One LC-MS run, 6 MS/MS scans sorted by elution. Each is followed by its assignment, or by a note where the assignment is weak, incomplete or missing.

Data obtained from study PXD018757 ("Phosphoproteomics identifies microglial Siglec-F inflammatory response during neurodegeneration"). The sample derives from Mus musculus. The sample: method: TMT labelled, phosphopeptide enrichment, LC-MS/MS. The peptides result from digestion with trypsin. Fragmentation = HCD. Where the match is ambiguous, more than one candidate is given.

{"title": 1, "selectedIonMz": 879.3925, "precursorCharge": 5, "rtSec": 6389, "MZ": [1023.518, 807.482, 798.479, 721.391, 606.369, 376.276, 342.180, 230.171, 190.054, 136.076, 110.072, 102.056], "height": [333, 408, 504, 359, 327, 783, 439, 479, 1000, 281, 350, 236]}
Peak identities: [(190.054, "b1"), (376.276, "y1"), (230.171, "whole tag"), (342.180, "internal LNN"), (721.391, "y4"), (1023.518, "y7"), (606.369, "y3"), (102.056, "imm E")]
Ranked matches:
- [Acetyl]-M[Oxidation]LNNLTDC[Carbamidomethyl]EDGDGGANPGDGNPK[TMT6plex]ESS[Phospho]PFINSTDTEK[TMT6plex]	40%
- [Acetyl]-M[Oxidation]LNNLTDC[Carbamidomethyl]EDGDGGANPGDGNPK[TMT6plex]ES[Phospho]SPFINSTDTEK[TMT6plex]	10%
- [Acetyl]-M[Oxidation]LNNLT[Phospho]DC[Carbamidomethyl]EDGDGGANPGDGNPK[TMT6plex]ESSPFINSTDTEK[TMT6plex]	10%
- something unlisted	40%
The site of the modification is ambiguous.

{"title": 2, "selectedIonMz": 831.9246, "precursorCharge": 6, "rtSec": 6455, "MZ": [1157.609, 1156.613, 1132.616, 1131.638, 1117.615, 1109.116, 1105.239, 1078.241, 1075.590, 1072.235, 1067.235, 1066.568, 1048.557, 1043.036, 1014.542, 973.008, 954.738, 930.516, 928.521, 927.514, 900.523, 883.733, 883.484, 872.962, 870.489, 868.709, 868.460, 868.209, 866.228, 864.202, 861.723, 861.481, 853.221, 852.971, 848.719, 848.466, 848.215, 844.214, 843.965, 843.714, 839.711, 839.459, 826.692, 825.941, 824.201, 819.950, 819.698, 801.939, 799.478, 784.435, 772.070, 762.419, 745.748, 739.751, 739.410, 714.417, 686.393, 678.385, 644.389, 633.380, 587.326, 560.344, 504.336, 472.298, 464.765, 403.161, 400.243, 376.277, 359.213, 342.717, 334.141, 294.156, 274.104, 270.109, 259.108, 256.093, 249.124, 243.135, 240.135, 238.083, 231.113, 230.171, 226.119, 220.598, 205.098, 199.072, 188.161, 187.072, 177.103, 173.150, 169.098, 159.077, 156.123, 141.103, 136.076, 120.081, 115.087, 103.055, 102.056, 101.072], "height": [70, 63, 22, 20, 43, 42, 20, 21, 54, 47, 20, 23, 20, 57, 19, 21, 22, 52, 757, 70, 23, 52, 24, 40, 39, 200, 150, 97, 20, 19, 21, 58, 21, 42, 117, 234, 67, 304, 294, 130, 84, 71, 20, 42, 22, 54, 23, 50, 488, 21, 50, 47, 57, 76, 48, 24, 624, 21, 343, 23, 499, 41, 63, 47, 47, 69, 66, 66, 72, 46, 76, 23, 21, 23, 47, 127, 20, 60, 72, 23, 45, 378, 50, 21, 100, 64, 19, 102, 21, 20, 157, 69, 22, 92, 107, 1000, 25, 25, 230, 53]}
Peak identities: [(120.081, "imm F"), (928.521, "b6"), (686.393, "b4"), (587.326, "b3"), (799.478, "b5"), (230.171, "whole tag"), (644.389, "y7^2+"), (102.056, "imm E"), (169.098, "internal AP"), (256.093, "internal GES-H2O"), (187.072, "internal GE"), (205.098, "internal FG"), (141.103, "internal AP-CO"), (334.141, "internal EFG"), (240.135, "internal APA"), (359.213, "b1"), (1157.609, "y17-H3PO4^2+"), (159.077, "internal SA"), (376.277, "y1"), (504.336, "y2"), (243.135, "internal LE"), (1075.590, "b7"), (101.072, "imm Q"), (226.119, "internal PQ"), (472.298, "b2"), (762.419, "y4"), (560.344, "y5^2+"), (870.489, "y12-H3PO4^2+"), (714.417, "y9-H3PO4^2+"), (900.523, "a6"), (633.380, "y3"), (1132.616, "b8"), (274.104, "internal GES"), (177.103, "internal FG-CO")]
Ranked matches:
- [TMT6plex]-EIDVLEFGESAPAASK[TMT6plex]ENSAAPS[Phospho]PGRPQSAS[Phospho]PAK[TMT6plex]EEQK[TMT6plex]	40%
- [TMT6plex]-EIDVLEFGES[Phospho]APAASK[TMT6plex]ENSAAPSPGRPQSAS[Phospho]PAK[TMT6plex]EEQK[TMT6plex]	20%
- [TMT6plex]-EIDVLEFGESAPAASK[TMT6plex]ENS[Phospho]AAPSPGRPQSAS[Phospho]PAK[TMT6plex]EEQK[TMT6plex]	10%
- [TMT6plex]-EIDVLEFGESAPAAS[Phospho]K[TMT6plex]ENSAAPSPGRPQSAS[Phospho]PAK[TMT6plex]EEQK[TMT6plex]	10%
- something unlisted	20%
The site of the modification is ambiguous.

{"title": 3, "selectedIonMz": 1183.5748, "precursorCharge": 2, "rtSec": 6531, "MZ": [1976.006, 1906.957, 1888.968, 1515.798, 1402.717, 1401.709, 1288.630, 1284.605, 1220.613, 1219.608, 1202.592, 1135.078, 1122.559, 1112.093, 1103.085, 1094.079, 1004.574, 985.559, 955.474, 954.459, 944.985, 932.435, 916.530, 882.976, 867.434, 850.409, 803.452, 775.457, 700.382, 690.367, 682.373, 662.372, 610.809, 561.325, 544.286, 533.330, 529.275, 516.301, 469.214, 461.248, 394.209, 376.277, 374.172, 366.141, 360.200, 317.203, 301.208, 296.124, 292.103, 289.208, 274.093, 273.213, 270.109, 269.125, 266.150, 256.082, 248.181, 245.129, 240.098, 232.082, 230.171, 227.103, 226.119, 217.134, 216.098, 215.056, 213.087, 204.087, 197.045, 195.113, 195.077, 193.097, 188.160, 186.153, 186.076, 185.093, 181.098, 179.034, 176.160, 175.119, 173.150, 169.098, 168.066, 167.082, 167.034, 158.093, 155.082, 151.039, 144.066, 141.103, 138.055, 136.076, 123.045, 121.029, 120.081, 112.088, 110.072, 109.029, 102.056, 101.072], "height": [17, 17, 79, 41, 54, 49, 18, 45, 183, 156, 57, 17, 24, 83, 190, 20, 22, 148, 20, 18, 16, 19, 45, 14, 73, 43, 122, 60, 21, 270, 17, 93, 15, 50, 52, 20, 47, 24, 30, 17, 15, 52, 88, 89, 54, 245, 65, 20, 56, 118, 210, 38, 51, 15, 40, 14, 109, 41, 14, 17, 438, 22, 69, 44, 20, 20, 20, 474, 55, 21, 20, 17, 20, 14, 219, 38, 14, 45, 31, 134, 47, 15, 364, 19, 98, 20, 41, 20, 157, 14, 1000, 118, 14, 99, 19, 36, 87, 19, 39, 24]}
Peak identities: [(230.171, "whole tag"), (690.367, "b4"), (317.203, "b1"), (1220.613, "y12-CH4SO isotope"), (1219.608, "y12-CH4SO"), (985.559, "b7-H3PO4"), (175.119, "y1"), (803.452, "b5"), (289.208, "a1"), (662.372, "a4"), (867.434, "y8-CH4SO"), (775.457, "a5"), (360.200, "y3"), (544.286, "y5-CH4SO"), (561.325, "b3"), (916.530, "b6"), (102.056, "imm E"), (112.088, "imm R-NH3"), (101.072, "imm Q"), (1122.559, "y11-CH4SO"), (158.093, "y1-NH3"), (533.330, "a3"), (120.081, "imm F"), (954.459, "y9-CH4SO"), (461.248, "y4")]
Ranked matches:
- [TMT6plex]-SPFEIIS[Phospho]PPASPPEM[Oxidation]TGQR	85%
- [TMT6plex]-SPFEIISPPAS[Phospho]PPEM[Oxidation]TGQR	15%
The site of the modification is ambiguous.
Mods: a TMT 6/10/11-plex tag on the N-terminus, phosphorylation on S7 and oxidation on M15
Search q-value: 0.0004
Organism: Mus musculus
Residues whose order the peaks leave open: P2-F3, S7-M15, G17-Q18

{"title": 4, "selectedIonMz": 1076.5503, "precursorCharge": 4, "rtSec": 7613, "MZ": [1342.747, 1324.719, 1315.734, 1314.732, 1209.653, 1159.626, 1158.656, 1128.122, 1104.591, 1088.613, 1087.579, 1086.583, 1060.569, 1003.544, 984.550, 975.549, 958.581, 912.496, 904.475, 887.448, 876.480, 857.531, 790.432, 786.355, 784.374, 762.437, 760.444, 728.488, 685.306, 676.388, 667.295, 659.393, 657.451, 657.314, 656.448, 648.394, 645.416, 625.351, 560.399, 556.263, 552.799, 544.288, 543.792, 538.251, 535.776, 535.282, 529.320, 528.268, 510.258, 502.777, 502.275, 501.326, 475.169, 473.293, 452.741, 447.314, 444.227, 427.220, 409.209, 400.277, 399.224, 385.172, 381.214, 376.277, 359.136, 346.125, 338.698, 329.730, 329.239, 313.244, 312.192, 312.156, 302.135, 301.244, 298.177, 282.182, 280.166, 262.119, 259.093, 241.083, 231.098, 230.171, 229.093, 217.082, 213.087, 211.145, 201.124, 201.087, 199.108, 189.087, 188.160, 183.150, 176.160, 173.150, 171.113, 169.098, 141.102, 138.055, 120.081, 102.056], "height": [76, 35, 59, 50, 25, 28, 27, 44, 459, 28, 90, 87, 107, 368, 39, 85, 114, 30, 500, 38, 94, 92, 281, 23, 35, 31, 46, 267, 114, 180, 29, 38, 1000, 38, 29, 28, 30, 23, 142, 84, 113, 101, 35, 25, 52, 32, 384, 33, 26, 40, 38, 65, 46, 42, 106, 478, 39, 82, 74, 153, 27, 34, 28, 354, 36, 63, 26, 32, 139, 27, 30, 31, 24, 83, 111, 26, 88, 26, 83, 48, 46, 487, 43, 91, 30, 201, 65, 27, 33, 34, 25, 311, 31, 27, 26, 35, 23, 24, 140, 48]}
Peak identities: [(657.451, "y4"), (904.475, "b6"), (230.171, "whole tag"), (447.314, "y2"), (1104.591, "b8"), (529.320, "b3"), (1003.544, "b7"), (376.277, "y1"), (183.150, "internal PL-CO"), (790.432, "b5"), (728.488, "y5"), (211.145, "internal PL"), (676.388, "b4"), (400.277, "b2"), (560.399, "y3"), (120.081, "imm F"), (329.239, "b1"), (685.306, "internal PLSEEE"), (958.581, "y7"), (298.177, "internal VTP"), (876.480, "a6"), (857.531, "y6"), (217.082, "internal SE"), (1087.579, "b8-H2O isotope"), (280.166, "internal VTP-H2O"), (1086.583, "b8-H2O"), (975.549, "a7"), (556.263, "internal PLSEE"), (259.093, "internal EE"), (301.244, "a1"), (427.220, "internal PLSE"), (1342.747, "y11"), (501.326, "a3"), (201.124, "internal VT"), (346.125, "internal SEE"), (1315.734, "b10 isotope"), (1314.732, "b10"), (102.056, "imm E"), (241.083, "internal EE-H2O"), (231.098, "internal ET"), (475.169, "internal SEEE"), (229.093, "internal NN"), (473.293, "internal K[TMT6plex]D"), (659.393, "internal SVK[TMT6plex]D"), (887.448, "b6-NH3"), (169.098, "internal AP"), (189.087, "internal TS"), (385.172, "internal PSAE"), (199.108, "internal TP"), (762.437, "a5"), (645.416, "internal TSVK[TMT6plex]"), (312.192, "internal TPL"), (213.087, "internal ET-H2O"), (648.394, "a4"), (1159.626, "y18-H3PO4^2+"), (201.087, "internal AE"), (399.224, "internal TPLS"), (1158.656, "y9"), (171.113, "internal TP-CO"), (262.119, "internal FN"), (282.182, "internal APL"), (302.135, "internal AET"), (141.102, "internal AP-CO")]
Ranked matches:
- [TMT6plex]-VAEFNNVTPLSEEEVTSVK[TMT6plex]DM[Oxidation]S[Phospho]PSAETEAPLAK[TMT6plex]	70%
- [TMT6plex]-VAEFNNVTPLSEEEVTS[Phospho]VK[TMT6plex]DM[Oxidation]SPSAETEAPLAK[TMT6plex]	15%
- [TMT6plex]-VAEFNNVTPLSEEEVT[Phospho]SVK[TMT6plex]DM[Oxidation]SPSAETEAPLAK[TMT6plex]	10%
The site of the modification is ambiguous.
Organism: Mus musculus

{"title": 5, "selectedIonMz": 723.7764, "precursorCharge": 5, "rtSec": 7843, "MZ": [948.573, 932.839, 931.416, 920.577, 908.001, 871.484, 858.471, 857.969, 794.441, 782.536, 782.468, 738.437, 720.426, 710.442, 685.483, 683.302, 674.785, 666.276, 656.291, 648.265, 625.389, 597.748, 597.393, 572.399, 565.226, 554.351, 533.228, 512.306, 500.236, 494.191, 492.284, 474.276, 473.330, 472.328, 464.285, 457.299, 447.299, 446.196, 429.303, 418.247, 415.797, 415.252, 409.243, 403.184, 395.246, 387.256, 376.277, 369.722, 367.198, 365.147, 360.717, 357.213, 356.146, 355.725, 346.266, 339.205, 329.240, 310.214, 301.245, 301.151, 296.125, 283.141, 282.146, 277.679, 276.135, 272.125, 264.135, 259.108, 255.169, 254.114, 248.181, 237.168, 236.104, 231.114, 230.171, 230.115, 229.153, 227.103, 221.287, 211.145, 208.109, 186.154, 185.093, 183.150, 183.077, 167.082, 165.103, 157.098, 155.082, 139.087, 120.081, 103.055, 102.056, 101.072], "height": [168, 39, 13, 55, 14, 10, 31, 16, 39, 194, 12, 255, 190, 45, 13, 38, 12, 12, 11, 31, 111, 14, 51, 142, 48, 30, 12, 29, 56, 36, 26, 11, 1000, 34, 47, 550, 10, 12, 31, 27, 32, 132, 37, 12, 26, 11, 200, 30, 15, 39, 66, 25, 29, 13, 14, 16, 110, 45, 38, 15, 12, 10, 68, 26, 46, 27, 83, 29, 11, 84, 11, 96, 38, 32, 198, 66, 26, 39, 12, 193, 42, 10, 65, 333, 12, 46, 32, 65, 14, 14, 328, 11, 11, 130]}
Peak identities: [(473.330, "y2"), (457.299, "b2"), (183.150, "internal PL-CO"), (120.081, "imm F"), (738.437, "b5"), (376.277, "y1"), (230.171, "whole tag"), (782.536, "y5"), (211.145, "internal PL"), (720.426, "b5-H2O"), (948.573, "b7"), (572.399, "y3"), (101.072, "imm Q"), (329.240, "b1"), (237.168, "y2^2+"), (254.114, "internal PSS-H2O"), (264.135, "internal PPS-H2O"), (282.146, "internal PPS"), (230.115, "internal TQ"), (185.093, "internal PS"), (157.098, "internal PS-CO"), (500.236, "internal PSSID"), (920.577, "a7"), (167.082, "internal PS-H2O"), (276.135, "internal QF"), (710.442, "a5"), (310.214, "internal PIV"), (227.103, "internal PE"), (301.245, "a1"), (429.303, "a2"), (554.351, "b3"), (356.146, "internal PEE"), (272.125, "internal PSS"), (492.284, "internal PPSPL"), (339.205, "internal QPI"), (301.151, "internal ATQ"), (685.483, "y4"), (403.184, "internal SSID"), (656.291, "internal PEEATQ"), (102.056, "imm E"), (283.141, "internal ATQ-H2O")]
Ranked matches:
- [TMT6plex]-VQPPSPLPSSIDSNSS[Phospho]PEEATQFQPIVPK[TMT6plex]	40%
- [TMT6plex]-VQPPSPLPS[Phospho]SIDSNSSPEEATQFQPIVPK[TMT6plex]	15%
- [TMT6plex]-VQPPSPLPSS[Phospho]IDSNSSPEEATQFQPIVPK[TMT6plex]	10%
- [TMT6plex]-VQPPSPLPSSIDSNS[Phospho]SPEEATQFQPIVPK[TMT6plex]	10%
- something unlisted	25%
The site of the modification is ambiguous.

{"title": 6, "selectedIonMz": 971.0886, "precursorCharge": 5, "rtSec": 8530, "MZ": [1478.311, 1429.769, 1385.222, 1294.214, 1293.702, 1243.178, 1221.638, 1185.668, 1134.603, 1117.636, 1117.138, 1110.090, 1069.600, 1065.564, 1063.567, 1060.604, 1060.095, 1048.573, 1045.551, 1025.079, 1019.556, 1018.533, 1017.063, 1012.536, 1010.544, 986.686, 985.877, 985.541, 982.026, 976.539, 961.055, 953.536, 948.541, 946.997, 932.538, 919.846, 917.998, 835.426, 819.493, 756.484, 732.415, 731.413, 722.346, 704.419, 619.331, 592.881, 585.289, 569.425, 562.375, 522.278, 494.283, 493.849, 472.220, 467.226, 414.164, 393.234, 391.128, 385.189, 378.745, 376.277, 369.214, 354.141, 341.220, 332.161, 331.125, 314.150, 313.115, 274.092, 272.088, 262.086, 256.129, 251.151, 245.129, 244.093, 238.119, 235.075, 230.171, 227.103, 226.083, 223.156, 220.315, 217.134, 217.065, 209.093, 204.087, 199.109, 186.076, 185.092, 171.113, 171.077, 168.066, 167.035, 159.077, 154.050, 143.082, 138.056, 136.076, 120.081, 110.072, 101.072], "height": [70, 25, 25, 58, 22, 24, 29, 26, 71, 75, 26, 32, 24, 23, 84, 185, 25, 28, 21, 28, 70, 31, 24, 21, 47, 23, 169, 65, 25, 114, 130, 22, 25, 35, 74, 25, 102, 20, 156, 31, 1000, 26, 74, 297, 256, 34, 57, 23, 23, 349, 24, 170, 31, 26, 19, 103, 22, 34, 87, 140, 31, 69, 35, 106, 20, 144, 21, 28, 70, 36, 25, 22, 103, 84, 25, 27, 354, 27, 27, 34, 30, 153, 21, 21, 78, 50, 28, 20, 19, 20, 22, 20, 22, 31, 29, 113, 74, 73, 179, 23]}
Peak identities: [(732.415, "b4"), (230.171, "whole tag"), (522.278, "b2"), (704.419, "a4"), (619.331, "b3"), (1060.604, "y15-H3PO4^2+"), (110.072, "imm H"), (493.849, "y4^2+"), (819.493, "y10-H3PO4^2+"), (217.134, "internal PF-CO"), (314.150, "internal PFS-H2O"), (376.277, "y1"), (961.055, "y13-H3PO4^2+"), (976.539, "b6"), (332.161, "internal PFS"), (393.234, "b1"), (245.129, "internal PF"), (244.093, "internal NE"), (1063.567, "b7"), (932.538, "y12-H3PO4^2+"), (136.076, "imm Y"), (120.081, "imm F"), (1134.603, "b8"), (354.141, "internal TDH"), (1294.214, "y19-H3PO4^2+ isotope"), (585.289, "internal PTGITD"), (199.109, "internal TP"), (262.086, "internal M[Oxidation]N"), (592.881, "y6-H3PO4^2+"), (223.156, "internal HI-CO"), (369.214, "internal PTGI"), (1221.638, "b9"), (1025.079, "y14-H3PO4^2+"), (235.075, "internal SM[Oxidation]"), (226.083, "internal NE-H2O"), (227.103, "internal EP"), (467.226, "internal ITDH"), (1117.138, "y16-H3PO4^2+"), (1185.668, "y17-H3PO4^2+"), (238.119, "internal PTG-H2O"), (948.541, "a6"), (256.129, "internal PTG"), (1243.178, "y18-H3PO4^2+"), (494.283, "a2"), (101.072, "imm Q"), (1065.564, "y14-NH3^2+"), (986.686, "y4"), (1293.702, "y19-H3PO4^2+"), (251.151, "internal HI"), (159.077, "internal SA"), (391.128, "internal M[Oxidation]NE"), (313.115, "internal NES-H2O"), (209.093, "internal EP-H2O"), (1045.551, "b7-H2O"), (217.065, "internal SM[Oxidation]-H2O"), (331.125, "internal NES"), (171.113, "internal GI")]
Ranked matches:
- [TMT6plex]-YEPIPFSASM[Oxidation]NESTPTGITDHIAQGPEPNLEES[Phospho]PK[TMT6plex]RK[TMT6plex]	99%
Mods: a TMT 6/10/11-plex tag on the N-terminus, oxidation on M10, phosphorylation on S33, a TMT 6/10/11-plex tag on K35 and a TMT 6/10/11-plex tag on K37
Organism: Mus musculus
Residues whose order the peaks leave open: P5-F6, M10-S33, P34-R36